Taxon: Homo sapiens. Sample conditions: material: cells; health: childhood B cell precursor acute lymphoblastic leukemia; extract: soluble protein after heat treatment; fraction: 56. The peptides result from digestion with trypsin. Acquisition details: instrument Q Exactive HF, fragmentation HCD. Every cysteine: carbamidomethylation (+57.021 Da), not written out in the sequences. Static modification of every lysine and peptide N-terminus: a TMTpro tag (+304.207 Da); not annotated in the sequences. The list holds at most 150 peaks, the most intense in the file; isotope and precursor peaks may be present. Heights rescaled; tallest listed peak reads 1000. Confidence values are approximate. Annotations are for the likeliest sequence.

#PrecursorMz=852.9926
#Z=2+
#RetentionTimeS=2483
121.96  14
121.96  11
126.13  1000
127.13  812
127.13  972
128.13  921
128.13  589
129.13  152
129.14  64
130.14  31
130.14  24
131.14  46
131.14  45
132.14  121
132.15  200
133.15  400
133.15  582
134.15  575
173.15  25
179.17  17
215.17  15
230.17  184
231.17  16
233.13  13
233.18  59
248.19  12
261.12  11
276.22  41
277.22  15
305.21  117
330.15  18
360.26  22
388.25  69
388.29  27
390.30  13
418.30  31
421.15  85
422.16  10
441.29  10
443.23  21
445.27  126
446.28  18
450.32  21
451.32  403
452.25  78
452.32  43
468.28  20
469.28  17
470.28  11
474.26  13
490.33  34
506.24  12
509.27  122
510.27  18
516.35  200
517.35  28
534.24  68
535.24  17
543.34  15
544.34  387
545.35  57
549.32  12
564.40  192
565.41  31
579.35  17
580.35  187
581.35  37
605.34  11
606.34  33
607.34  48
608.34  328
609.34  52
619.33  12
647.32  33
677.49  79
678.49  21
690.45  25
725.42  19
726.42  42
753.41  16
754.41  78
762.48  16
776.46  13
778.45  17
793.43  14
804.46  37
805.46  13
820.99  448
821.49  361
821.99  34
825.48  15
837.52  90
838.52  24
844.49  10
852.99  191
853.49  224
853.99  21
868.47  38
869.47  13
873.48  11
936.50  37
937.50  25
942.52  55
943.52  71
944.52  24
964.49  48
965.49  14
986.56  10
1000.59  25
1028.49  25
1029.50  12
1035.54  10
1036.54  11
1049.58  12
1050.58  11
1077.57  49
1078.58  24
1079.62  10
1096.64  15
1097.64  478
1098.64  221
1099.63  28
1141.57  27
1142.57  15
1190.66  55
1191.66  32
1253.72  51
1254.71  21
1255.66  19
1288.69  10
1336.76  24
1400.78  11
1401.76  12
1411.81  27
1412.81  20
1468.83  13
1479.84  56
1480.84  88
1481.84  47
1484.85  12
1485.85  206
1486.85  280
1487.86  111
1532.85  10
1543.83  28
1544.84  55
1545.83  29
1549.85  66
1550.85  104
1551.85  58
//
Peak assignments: y1 +K 451.32 | y2 +I 564.40 | y3 +I 677.49 | y4 +C 837.52 | y5 +Y 1000.59 | y6 +P 1097.64 | y6(2+) 549.32 | y8 +GV 1253.72 | b1 +M(+15.99) 452.25 | b2 +G 509.27 | b3 +V 608.34 | b6 +PYC 1028.49 | b7 +I 1141.57 | b2-CH4SO 445.27 | b3-CH4SO 544.34 | b5-CH4SO 804.46 | b6-CH4SO 964.49 | b7-CH4SO 1077.57 | b8-CH4SO 1190.66 | a3 580.35 | precursor-CH4SO(2+) 820.99 | precursor(2+) 852.99 | int(PYC) 421.15 | int(PYCI) 534.24 | int(PYCII) 647.32 | cleaved tag 305.21 | reporter 126.13 | reporter 127.13 | reporter 127.13 | reporter 128.13 | reporter 128.13 | reporter 129.13 | reporter 129.14 | reporter 130.14 | reporter 130.14 | reporter 131.14 | reporter 131.14 | reporter 132.14 | reporter 132.15 | reporter 133.15 | reporter 133.15 | reporter 134.15 | int(PYC) 13C 422.16 | b2-CH4SO 13C 446.28 | y1 13C 452.32 | b2 13C 510.27 | int(PYCI) 13C 535.24 | b3-CH4SO 13C 545.35 | y2 13C 565.41 | a3 13C 581.35 | b3 13C 609.34 | y3 13C 678.49 | b5-CH4SO 13C 805.46 | precursor-CH4SO(2+) 13C 821.49 | precursor-CH4SO(2+) 13C2 821.99 | y4 13C 838.52 | precursor(2+) 13C 853.49 | precursor(2+) 13C2 853.99 | b6-CH4SO 13C 965.49 | b6 13C 1029.50 | b7-CH4SO 13C 1078.58 | y6 13C 1098.64 | b7 13C 1142.57 | b8-CH4SO 13C 1191.66
Proposed peptides:
  M(+15.99)GVPYCIIK 0.99
Modified residues: oxidation on M1 | Formula: C65[13C]14H131N13[15N]4O19S2 | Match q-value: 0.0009 | From protein: Large ribosomal subunit protein eL8 (RPL7A, P62424) | Residues: 177-185 | Observed mass: 1703.971 Da